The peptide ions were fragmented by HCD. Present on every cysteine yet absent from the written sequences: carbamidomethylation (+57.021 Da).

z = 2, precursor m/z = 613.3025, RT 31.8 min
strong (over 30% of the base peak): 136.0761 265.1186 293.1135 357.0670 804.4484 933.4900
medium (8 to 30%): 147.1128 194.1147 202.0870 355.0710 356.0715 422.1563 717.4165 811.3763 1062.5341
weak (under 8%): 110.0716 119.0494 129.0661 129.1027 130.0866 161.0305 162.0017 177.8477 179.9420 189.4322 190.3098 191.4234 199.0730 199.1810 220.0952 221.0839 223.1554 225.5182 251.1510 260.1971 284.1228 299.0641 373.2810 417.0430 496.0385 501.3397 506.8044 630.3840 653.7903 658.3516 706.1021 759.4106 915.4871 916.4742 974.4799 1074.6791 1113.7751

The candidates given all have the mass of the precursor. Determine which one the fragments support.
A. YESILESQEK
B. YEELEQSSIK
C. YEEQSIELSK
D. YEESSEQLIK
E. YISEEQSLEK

Candidate D, YEESSEQLIK.

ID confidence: confident, 99%
Identified fragments:
mz,ion
265.1186,a2
933.4900,y8
293.1135,b2
136.0761,imm(Y)
804.4484,y7
717.4165,y6
147.1128,y1
1062.5341,y9
422.1563,b3
915.4871,y8-H2O
129.1027,y1-H2O
260.1971,y2
130.0866,y1-NH3
630.3840,y5
373.2810,y3
501.3397,y4